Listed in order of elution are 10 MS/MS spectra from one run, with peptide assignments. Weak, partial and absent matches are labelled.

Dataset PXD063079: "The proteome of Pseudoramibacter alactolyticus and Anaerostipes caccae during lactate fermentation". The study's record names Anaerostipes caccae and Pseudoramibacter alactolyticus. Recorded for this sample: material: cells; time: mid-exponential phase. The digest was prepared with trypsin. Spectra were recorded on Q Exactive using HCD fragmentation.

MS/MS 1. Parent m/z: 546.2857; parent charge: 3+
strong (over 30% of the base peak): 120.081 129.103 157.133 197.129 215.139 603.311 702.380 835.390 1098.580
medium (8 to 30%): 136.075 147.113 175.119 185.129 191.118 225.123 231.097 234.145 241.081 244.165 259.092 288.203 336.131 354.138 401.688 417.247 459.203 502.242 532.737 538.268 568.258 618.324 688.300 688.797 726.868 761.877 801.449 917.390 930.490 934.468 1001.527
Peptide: LASEHPAEVVGEEIR selected as M+1 (high)
Bond coverage: 12 of 14
Assignments: {"175.12": "y1 +R", "288.20": "y2 +I", "417.25": "y3 +E", "603.31": "y5 +GE", "702.38": "y6 +V", "801.45": "y7 +V", "930.49": "y8 +E", "1001.53": "y9 +A", "1098.58": "y10 +P", "618.32": "y11^2 +H", "761.88": "y14^2 +ASE", "185.13": "b2 +LA", "538.27": "b5 +SEH", "835.39": "b8 +PAE", "934.47": "b9 +V", "157.13": "a2", "244.17": "a3", "231.10": "EE-28 internal", "241.08": "EE-18 internal", "259.09": "EE internal"}

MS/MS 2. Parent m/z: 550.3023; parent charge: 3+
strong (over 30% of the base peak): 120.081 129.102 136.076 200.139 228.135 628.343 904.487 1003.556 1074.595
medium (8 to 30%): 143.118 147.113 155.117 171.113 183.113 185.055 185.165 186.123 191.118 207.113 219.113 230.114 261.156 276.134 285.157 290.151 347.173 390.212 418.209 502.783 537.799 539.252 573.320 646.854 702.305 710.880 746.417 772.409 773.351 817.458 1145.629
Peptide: NLGAFAAVSAIRGESGK selected as M+1 (high)
Bond coverage: 10 of 16
Assignments: {"147.11": "y1 +K", "746.42": "y7", "817.46": "y8 +A", "904.49": "y9 +S", "1003.56": "y10 +V", "1074.60": "y11 +A", "537.80": "y11^2", "1145.63": "y12 +A", "573.32": "y12^2", "646.85": "y13^2 +F", "710.88": "y15^2 +GA", "228.14": "b2 +NL", "285.16": "b3 +G", "129.10": "y1-18", "186.12": "y2-18", "230.11": "y5-18^2", "200.14": "a2", "143.12": "LG-28 internal", "171.11": "LG internal", "191.12": "AF-28 internal", "219.11": "AF internal", "276.13": "GAF internal", "290.15": "AFA internal", "347.17": "GAFA internal", "120.08": "immonium F"}

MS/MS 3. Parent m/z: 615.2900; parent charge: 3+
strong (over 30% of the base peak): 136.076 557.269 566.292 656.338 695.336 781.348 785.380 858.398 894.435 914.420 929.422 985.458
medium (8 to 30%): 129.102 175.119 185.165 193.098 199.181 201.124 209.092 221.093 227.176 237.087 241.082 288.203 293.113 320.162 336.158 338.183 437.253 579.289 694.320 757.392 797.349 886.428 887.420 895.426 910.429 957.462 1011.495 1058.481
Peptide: RDLGDVEEAYEEVYR selected as M+1 (high)
Bond coverage: 10 of 14
Assignments: {"175.12": "y1 +R", "338.18": "y2 +Y", "437.25": "y3 +V", "566.29": "y4 +E", "695.34": "y5 +E", "858.40": "y6 +Y", "1058.48": "y8 +EA", "557.27": "b5", "656.34": "b6 +V", "785.38": "b7 +E", "914.42": "b8 +E", "985.46": "b9 +A", "320.16": "b6-17^2", "886.43": "a8", "957.46": "a9", "293.11": "YE internal", "136.08": "immonium Y"}

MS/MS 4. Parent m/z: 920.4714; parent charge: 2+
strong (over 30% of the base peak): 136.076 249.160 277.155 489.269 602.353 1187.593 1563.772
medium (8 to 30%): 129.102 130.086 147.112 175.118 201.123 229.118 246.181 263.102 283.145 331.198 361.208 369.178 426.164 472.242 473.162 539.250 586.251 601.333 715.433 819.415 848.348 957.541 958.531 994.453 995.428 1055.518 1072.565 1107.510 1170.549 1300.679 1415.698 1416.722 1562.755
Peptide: IYFDIDDNQIIQDVK selected as M+1 (high)
Bond coverage: 12 of 14
Assignments: {"147.11": "y1 +K", "246.18": "y2 +V", "361.21": "y3 +D", "489.27": "y4 +Q", "602.35": "y5 +I", "715.43": "y6 +I", "957.54": "y8 +NQ", "1072.57": "y9 +D", "1187.59": "y10 +D", "1300.68": "y11 +I", "1415.70": "y12 +D", "1562.76": "y13 +F", "277.16": "b2 +IY", "539.25": "b4 +FD", "129.10": "y1-18", "130.09": "y1-17", "472.24": "y4-17", "1170.55": "y10-17", "249.16": "a2", "201.12": "DI-28 internal", "229.12": "DI internal", "263.10": "FD internal", "426.16": "YFD internal", "473.16": "DDNQ internal", "136.08": "immonium Y"}

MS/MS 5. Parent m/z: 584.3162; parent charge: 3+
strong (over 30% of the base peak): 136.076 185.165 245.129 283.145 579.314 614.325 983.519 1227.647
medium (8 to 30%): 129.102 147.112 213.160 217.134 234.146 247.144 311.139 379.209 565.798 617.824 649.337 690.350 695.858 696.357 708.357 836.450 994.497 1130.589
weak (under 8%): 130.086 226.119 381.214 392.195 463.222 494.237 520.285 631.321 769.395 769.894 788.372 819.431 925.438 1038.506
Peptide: LVFYPFFKEPTFSK selected as M+1 (high)
Bond coverage: 11 of 13
Assignments: {"147.11": "y1 +K", "234.15": "y2 +S", "381.21": "y3 +F", "579.31": "y5 +PT", "708.36": "y6 +E", "836.45": "y7 +K", "983.52": "y8 +F", "1130.59": "y9 +F", "565.80": "y9^2", "1227.65": "y10 +P", "614.33": "y10^2", "695.86": "y11^2 +Y", "769.40": "y12^2 +F", "213.16": "b2 +LV", "129.10": "y1-18", "130.09": "y1-17", "690.35": "y6-18", "819.43": "y7-17", "185.17": "a2", "217.13": "PF-28 internal", "245.13": "PF internal", "247.14": "VF internal", "283.15": "FY-28 internal", "311.14": "FY internal", "392.20": "PFF internal", "649.34": "PFFKE internal", "136.08": "immonium Y", "696.36": "y11^2 iso1", "769.89": "y12^2 iso1"}

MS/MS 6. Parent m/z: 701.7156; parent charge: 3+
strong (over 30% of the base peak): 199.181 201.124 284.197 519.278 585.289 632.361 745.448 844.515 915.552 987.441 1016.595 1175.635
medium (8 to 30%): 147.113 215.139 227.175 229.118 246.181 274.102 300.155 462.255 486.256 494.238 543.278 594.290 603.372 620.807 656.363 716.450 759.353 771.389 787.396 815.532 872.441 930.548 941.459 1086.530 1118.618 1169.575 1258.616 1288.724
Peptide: DLAKDLDTDVTAVLIGSEVK selected as M+1 (high)
Bond coverage: 16 of 19
Assignments: {"147.11": "y1 +K", "246.18": "y2 +V", "462.26": "y4 +SE", "519.28": "y5 +G", "632.36": "y6 +I", "745.45": "y7 +L", "844.52": "y8 +V", "915.55": "y9 +A", "1016.60": "y10 +T", "229.12": "b2 +DL", "300.16": "b3 +A", "543.28": "b5 +KD", "656.36": "b6 +L", "771.39": "b7 +D", "872.44": "b8 +T", "494.24": "b9^2 +D", "1086.53": "b10 +V", "594.29": "b11^2 +T", "1258.62": "b12 +A", "1169.58": "b11-18", "585.29": "b11-18^2", "620.81": "b12-18^2", "201.12": "a2", "199.18": "LI-28 internal", "227.18": "LI internal", "274.10": "GSE internal", "284.20": "AVL internal"}

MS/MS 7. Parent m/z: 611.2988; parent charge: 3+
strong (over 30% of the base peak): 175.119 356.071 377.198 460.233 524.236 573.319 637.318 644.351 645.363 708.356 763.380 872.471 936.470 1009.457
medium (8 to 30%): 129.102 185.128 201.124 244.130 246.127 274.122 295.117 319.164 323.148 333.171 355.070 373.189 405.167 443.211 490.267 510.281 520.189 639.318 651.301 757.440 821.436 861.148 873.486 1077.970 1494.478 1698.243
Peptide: DKFVC(+57.02)LMDLALM(+15.99)AMR selected as M+2 (high)
Bond coverage: 10 of 14
Assignments: {"175.12": "y1 +R", "377.20": "y3 +AM", "524.24": "y4 +M(+15.99)", "637.32": "y5 +L", "319.16": "y5^2", "708.36": "y6 +A", "821.44": "y7 +L", "936.47": "y8 +D", "244.13": "b2 +DK", "490.27": "b4 +FV", "763.38": "b6 +C(+57.02)L", "1009.46": "b8 +MD", "460.23": "y4-64", "573.32": "y5-64", "757.44": "y7-64", "872.47": "y8-64", "373.19": "b3-18", "185.13": "LA internal", "246.13": "C(+57.02)L-28 internal", "274.12": "C(+57.02)L internal", "405.17": "C(+57.02)LM internal", "520.19": "C(+57.02)LMD internal"}

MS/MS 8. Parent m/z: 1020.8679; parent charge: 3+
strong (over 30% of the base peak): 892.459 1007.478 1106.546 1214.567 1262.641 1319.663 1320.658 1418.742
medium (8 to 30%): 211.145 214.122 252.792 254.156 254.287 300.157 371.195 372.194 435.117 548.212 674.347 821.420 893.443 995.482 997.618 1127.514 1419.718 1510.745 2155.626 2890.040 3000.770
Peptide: EKQIGLTIIGM(+15.99)DDPLVGGVVDAFEAEGLR selected as M+2 (medium) / EKQIGLTIIGMDDP(+15.99)LVGGVVDAFEAEGLR selected as M+2 (very low)
Same sequence; the site is what is uncertain.
Assignments, assuming the first: {"674.35": "y6", "821.42": "y7 +F", "892.46": "y8 +A", "1007.48": "y9 +D", "1106.55": "y10 +V", "1262.64": "y12 +GV", "1319.66": "y13 +G", "1418.74": "y14 +V", "1510.75": "b14-17", "211.15": "PL internal", "300.16": "EGL internal", "371.20": "GVVD internal", "435.12": "GM(+15.99)DD internal", "1320.66": "y13 iso1"}

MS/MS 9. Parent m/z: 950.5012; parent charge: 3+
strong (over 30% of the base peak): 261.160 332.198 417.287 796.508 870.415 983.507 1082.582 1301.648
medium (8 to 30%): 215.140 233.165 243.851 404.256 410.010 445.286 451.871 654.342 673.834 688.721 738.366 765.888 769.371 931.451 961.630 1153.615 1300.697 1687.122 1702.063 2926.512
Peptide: FLAIPSTSGTATEVTAFAVITDYSSGIK selected as M+2 (fairly high)
Bond coverage: 11 of 27
Assignments: {"404.26": "y4", "654.34": "y6 +YS", "769.37": "y7 +D", "870.42": "y8 +T", "983.51": "y9 +I", "1082.58": "y10 +V", "1153.62": "y11 +A", "1300.70": "y12 +F", "261.16": "b2 +FL", "332.20": "b3 +A", "445.29": "b4 +I", "233.17": "a2", "417.29": "a4", "215.14": "IT internal"}

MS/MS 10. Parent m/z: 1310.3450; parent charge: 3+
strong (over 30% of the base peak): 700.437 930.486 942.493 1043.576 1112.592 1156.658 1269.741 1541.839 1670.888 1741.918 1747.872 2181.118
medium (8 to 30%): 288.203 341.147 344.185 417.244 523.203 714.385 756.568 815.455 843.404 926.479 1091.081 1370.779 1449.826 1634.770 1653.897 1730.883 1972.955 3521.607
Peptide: DIKGNDSIVGITYEELPQDVAEGNTILIDDGLIELR selected as M+1 (high)
Bond coverage: 18 of 35
Assignments: {"288.20": "y2 +LR", "417.24": "y3 +E", "700.44": "y6 +GLI", "815.46": "y7 +D", "930.49": "y8 +D", "1043.58": "y9 +I", "1156.66": "y10 +L", "1269.74": "y11 +I", "1370.78": "y12 +T", "1541.84": "y14 +GN", "1670.89": "y15 +E", "1741.92": "y16 +A", "2181.12": "y20", "1091.08": "y20^2", "843.40": "b8", "942.49": "b9 +V", "1112.59": "b11 +GI", "1634.77": "b15", "1747.87": "b16 +L", "1972.96": "b18 +PQ", "1653.90": "y15-17", "341.15": "PQD internal", "523.20": "TYEE internal"}